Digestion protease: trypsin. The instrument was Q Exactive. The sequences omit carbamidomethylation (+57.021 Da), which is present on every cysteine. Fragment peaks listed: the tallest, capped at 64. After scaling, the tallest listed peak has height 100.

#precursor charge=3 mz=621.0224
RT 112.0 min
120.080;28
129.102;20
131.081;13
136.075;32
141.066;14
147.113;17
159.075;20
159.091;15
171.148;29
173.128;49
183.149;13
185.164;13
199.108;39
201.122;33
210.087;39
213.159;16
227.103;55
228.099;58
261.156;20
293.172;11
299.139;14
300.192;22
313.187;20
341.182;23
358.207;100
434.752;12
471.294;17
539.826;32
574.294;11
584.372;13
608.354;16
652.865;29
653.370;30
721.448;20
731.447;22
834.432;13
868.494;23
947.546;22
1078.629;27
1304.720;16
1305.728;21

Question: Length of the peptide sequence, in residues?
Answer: It contains 18 residues.

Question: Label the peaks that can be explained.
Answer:
358.207  y4
228.099  b3-H2O
227.103  PE internal
173.128  SI-CO internal
199.108  PE-CO internal
201.122  SI internal
539.826  y10++
653.370  y12++ isotope
652.865  y12++
120.080  immonium F
1078.629  y10
868.494  y8
341.182  b4-H2O
731.447  y7
300.192  SIV internal
1305.728  y12 isotope
129.102  y1-H2O
261.156  y3
159.075  b2
471.294  y5
147.113  y1
608.354  PLHFL internal
213.159  IV internal
1304.720  y12
141.066  b2-H2O
131.081  y3++
584.372  y6
185.164  IV-CO internal
434.752  y8++
574.294  PEPLH internal

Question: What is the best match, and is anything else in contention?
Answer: GTSIVVPEPLHFLLPGGK - almost certain

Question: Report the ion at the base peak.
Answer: The peak at m/z 358.207 is the ion y4, which here means the last 4 residues (PGGK), charge 1+.

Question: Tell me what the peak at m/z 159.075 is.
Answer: m/z 159.075 is labelled b2, which refers to the first 2 residues (GT), charge 1+.

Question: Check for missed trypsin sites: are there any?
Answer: Count: 0.

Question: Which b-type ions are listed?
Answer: b2.